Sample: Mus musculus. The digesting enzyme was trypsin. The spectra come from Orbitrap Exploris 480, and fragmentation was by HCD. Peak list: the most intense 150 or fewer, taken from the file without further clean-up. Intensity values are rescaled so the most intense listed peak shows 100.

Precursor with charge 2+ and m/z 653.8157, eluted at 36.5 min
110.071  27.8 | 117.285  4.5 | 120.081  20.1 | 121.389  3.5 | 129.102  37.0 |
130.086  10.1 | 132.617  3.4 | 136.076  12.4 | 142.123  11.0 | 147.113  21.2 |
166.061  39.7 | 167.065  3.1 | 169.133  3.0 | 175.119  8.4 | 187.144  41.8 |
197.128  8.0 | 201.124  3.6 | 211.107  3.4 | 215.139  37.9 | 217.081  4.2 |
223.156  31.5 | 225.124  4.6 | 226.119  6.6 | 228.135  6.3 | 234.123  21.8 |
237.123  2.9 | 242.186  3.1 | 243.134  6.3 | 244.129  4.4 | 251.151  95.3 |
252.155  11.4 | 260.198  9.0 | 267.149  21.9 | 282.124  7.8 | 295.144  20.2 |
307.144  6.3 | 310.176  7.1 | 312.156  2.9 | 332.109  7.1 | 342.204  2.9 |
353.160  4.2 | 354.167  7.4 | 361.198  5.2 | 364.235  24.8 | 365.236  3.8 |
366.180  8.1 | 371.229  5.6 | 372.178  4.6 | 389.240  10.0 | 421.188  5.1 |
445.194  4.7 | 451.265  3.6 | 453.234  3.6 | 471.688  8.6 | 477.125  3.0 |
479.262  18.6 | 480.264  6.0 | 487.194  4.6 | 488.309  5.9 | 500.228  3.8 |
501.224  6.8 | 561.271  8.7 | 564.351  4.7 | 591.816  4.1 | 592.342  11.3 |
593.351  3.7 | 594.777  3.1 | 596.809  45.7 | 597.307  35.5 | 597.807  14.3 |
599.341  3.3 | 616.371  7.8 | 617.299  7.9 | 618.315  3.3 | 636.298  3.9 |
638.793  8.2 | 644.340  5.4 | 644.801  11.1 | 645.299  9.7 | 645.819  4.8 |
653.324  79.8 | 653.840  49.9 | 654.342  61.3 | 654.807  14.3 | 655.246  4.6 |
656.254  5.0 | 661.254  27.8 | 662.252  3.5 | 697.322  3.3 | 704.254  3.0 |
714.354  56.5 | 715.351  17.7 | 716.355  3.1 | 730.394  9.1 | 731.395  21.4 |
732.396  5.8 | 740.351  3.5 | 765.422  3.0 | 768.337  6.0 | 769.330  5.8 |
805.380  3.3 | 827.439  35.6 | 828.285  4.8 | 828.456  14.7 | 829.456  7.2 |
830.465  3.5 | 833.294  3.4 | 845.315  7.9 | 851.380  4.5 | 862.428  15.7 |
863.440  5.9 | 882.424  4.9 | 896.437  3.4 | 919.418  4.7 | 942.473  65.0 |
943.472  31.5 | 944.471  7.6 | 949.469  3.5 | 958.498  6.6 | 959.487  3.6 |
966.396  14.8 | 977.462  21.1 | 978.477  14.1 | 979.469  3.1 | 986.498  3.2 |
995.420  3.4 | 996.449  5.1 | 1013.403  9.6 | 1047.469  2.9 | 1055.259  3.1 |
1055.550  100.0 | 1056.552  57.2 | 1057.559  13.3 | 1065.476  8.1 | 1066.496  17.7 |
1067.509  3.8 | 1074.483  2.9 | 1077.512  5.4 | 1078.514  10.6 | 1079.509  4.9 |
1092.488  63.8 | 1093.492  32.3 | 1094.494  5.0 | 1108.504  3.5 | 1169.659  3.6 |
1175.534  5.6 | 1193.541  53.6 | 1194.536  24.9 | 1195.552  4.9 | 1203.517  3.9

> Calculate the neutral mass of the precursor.
Multiplying (m/z − 1.00728) by 2 gives a neutral mass of 1305.617 Da.

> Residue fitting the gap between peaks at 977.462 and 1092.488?
The interval measures 115.026 and matches aspartate (D), residue mass 115.027.

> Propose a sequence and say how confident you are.
ITDDMDQVELK
Match confidence: 0.99

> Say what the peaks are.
[(129.102, "y1-18"), (130.086, "y1-17"), (147.113, "y1"), (187.144, "a2"), (197.128, "b2-18"), (215.139, "b2"), (242.186, "y2-18"), (260.198, "y2"), (312.156, "b3-18"), (332.109, "int(TDD)"), (342.204, "int(VEL)"), (371.229, "y3-18"), (389.240, "y3"), (445.194, "b4"), (488.309, "y4"), (599.341, "y5-17"), (616.371, "y5"), (731.395, "y6"), (732.396, "y6 13C"), (862.428, "y7"), (977.462, "y8"), (1074.483, "y9-18"), (1092.488, "y9"), (1093.492, "y9 13C"), (1094.494, "y9 13C2"), (1175.534, "y10-18"), (1193.541, "y10"), (1194.536, "y10 13C")]
Apparently also in the isolation window: IHIDLPNEQAR (2+), giving y1 175.119, b2 251.151, b3 364.235, b4 479.262, b5 592.342, y5 617.299, y6 714.354, y7 827.439, y9 1055.550